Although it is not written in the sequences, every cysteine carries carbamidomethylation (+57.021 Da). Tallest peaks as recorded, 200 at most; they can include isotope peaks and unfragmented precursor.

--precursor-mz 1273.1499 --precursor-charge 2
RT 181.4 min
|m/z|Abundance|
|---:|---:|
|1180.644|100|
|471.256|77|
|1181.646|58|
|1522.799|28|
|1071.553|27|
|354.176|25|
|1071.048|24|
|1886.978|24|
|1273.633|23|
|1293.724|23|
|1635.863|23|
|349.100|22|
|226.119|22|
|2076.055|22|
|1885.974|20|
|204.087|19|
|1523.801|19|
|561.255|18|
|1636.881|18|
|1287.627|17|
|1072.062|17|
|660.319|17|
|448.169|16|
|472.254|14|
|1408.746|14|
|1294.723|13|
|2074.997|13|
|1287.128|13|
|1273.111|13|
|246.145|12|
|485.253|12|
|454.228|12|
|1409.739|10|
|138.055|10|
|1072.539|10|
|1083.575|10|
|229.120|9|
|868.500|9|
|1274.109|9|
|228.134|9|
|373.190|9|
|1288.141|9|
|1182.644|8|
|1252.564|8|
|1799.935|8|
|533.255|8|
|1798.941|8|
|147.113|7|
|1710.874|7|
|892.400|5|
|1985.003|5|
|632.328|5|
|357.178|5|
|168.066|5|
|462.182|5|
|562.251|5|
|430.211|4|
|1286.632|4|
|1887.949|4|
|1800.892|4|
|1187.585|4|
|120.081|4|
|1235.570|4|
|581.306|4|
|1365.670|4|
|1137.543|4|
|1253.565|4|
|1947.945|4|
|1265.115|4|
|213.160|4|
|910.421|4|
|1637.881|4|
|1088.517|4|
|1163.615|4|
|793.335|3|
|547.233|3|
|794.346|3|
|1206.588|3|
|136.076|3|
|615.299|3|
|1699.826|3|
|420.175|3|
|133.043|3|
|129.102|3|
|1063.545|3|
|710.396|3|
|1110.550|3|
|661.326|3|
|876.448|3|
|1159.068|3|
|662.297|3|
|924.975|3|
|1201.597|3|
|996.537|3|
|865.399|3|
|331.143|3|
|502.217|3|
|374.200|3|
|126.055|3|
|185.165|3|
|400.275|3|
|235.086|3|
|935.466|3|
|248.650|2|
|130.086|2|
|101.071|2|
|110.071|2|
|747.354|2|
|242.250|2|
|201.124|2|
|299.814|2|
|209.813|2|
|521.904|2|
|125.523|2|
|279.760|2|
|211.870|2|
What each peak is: {"246.145": "y2 +QV", "374.200": "y3 +Q", "471.256": "y4 +P", "868.500": "y7 +RIQ", "1180.644": "y10 +PSQ", "1293.724": "y11 +L", "1408.746": "y12 +D", "1522.799": "y13 +N", "1635.863": "y14 +L", "1798.941": "y15 +Y", "1885.974": "y16 +S", "213.160": "b2 +LV", "373.190": "b3 +C", "430.211": "b4 +G", "561.255": "b5 +M", "660.319": "b6 +V", "747.354": "b7 +S", "910.421": "b8 +Y", "1137.543": "b10 +LN", "1252.564": "b11 +D", "1365.670": "b12 +L", "228.134": "y2-18", "229.120": "y2-17", "357.178": "y3-17", "454.228": "y4-17", "1163.615": "y10-17", "892.400": "b8-18", "185.165": "a2", "533.255": "a5", "632.328": "a6", "226.119": "internal-QP", "349.100": "internal-CGM", "354.176": "internal-QPQ", "448.169": "internal-VCGM", "710.396": "internal-PSQRIQ", "101.071": "immonium Q", "133.043": "immonium C(cam)", "136.076": "immonium Y", "661.326": "b6 isotope", "1181.646": "y10 isotope", "1182.644": "y10 2nd isotope", "1253.565": "b11 isotope", "1294.723": "y11 isotope", "1409.739": "y12 isotope", "1523.801": "y13 isotope", "1799.935": "y15 isotope", "1886.978": "y16 isotope"}
Sequences that fit:
1. LVCGMVSYLNDLPSQRIQPQQV | 99%
Modified residues: only the fixed ones
Elemental formula: C110H181N31O34S2
Explained intensity: 61%
Neutral mass: 2544.285 Da
Order not fixed by the main ion series: L1-V2, P13-Q15, R16-Q18, Q21-V22

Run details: This sample is of Homo sapiens origin. Experimental condition: method: Q Exactive, LC-MS/MS. Frag. method: HCD.